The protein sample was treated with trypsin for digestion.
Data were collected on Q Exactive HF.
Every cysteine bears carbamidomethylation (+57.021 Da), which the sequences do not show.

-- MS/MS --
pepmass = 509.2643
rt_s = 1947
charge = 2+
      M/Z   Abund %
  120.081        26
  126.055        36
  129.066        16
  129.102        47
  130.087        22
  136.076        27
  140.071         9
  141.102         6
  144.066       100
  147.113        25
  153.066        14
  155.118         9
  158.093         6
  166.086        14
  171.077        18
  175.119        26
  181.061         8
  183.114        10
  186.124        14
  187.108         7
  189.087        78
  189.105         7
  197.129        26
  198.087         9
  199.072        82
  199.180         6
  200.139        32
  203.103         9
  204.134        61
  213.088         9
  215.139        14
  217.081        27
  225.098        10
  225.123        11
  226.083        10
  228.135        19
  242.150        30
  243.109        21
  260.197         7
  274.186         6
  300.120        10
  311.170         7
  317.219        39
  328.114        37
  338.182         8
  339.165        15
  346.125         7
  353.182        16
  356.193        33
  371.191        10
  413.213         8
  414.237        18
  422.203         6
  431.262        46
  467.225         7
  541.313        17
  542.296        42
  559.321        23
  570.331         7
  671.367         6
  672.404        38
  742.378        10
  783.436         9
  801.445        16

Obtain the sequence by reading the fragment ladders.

Neutral precursor mass: 1016.514 Da, from m/z 509.2643 at charge 2+.

Start at 19.018 (water plus a proton) and follow the y series from the C-terminus:
y1 147.113: +128.095 = K
y2 204.134: +57.021 = G
y3 317.219: +113.085 = L/I
y4 431.262: +114.043 = N
y5 559.321: +128.059 = Q
y6 672.404: +113.083 = L/I
y7 801.445: +129.041 = E
From the last y ion to the whole peptide (MH+): 216.08 = a gap that could be D + T, or E + S

b series, reading in from the N-terminus, initial value a proton (1.007):
b2 217.081: +216.074 = a gap that could be D + T, or E + S
b3 346.125: +129.044 = E

So far the sequence reads [216.074 Da]ELQNLGK, with masses in place of the unread parts. I and L are not distinguished.

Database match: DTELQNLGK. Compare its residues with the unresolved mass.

The gap of 216.074 is DT, calculated 216.075.
Its calculated mass is 1016.514 Da, and the precursor gives 1016.514.

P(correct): 99%
Peak annotations: 147.113 y1, 204.134 y2, 317.219 y3, 431.262 y4, 559.321 y5, 672.404 y6, 801.445 y7, 217.081 b2, 346.125 b3, 129.102 y1-H2O, 130.087 y1-NH3, 186.124 y2-H2O, 187.108 y2-NH3, 414.237 y4-NH3, 542.296 y5-NH3, 783.436 y7-H2O, 199.072 b2-H2O, 328.114 b3-H2O, 189.087 a2, 200.139 NL-CO internal, 228.135 NL internal, 242.150 LQ internal, 243.109 QN internal, 353.182 ELQ-H2O internal, 356.193 LQN internal, 371.191 ELQ internal, 413.213 QNLG internal